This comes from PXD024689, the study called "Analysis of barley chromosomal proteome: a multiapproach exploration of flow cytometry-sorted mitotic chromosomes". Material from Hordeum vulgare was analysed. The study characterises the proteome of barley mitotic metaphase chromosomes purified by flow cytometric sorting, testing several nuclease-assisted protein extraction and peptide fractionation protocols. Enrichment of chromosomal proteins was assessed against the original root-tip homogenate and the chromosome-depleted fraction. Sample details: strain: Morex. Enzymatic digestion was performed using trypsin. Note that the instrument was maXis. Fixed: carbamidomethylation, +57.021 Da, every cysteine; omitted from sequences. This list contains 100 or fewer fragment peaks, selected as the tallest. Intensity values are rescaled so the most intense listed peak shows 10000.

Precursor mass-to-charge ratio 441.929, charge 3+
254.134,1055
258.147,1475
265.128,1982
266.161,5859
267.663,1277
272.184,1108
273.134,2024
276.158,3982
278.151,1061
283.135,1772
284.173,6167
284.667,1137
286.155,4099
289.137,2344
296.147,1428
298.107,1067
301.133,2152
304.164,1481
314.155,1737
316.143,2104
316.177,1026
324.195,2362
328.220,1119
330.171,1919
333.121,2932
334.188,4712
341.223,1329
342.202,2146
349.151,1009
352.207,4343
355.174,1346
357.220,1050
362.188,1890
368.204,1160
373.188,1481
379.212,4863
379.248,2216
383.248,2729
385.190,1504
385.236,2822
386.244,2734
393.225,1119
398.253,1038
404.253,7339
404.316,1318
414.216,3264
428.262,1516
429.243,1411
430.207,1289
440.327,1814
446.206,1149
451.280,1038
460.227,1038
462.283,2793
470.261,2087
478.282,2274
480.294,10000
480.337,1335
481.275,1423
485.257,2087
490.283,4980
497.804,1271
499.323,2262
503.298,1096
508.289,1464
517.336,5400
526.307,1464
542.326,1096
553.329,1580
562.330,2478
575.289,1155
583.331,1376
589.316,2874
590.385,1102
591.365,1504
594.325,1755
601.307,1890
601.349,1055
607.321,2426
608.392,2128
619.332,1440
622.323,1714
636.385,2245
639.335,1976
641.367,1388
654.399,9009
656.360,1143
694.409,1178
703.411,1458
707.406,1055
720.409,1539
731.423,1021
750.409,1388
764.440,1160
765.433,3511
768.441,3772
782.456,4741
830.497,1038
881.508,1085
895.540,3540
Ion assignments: 276.158 = y2; 404.253 = y3; 517.336 = y4; 654.399 = y5; 782.456 = y6; 895.540 = y7; 497.804 = y8^2; 562.330 = y9^2; 330.171 = b3; 429.243 = b4; 542.326 = b5; 258.147 = y2-H2O; 386.244 = y3-H2O; 499.323 = y4-H2O; 636.385 = y5-H2O; 764.440 = y6-H2O; 765.433 = y6-NH3; 553.329 = y9-H2O^2; 324.195 = internal LEV-H2O; 341.223 = internal VIQ; 342.202 = internal LEV; 379.212 = internal IQH; 379.248 = internal HLK; 470.261 = internal EVIQ; 478.282 = internal VIQH; 508.289 = internal HLKE
Top hit: SLEVIQHLKEK, probability 99%
PTMs: none | Molecular formula: C59H102N16O18 | Calculated monoisotopic mass: 1322.7558 Da | Bonds covered: 8 of 10 | Protein's organism: Hordeum vulgare | Precursor neutral mass: 1322.765 Da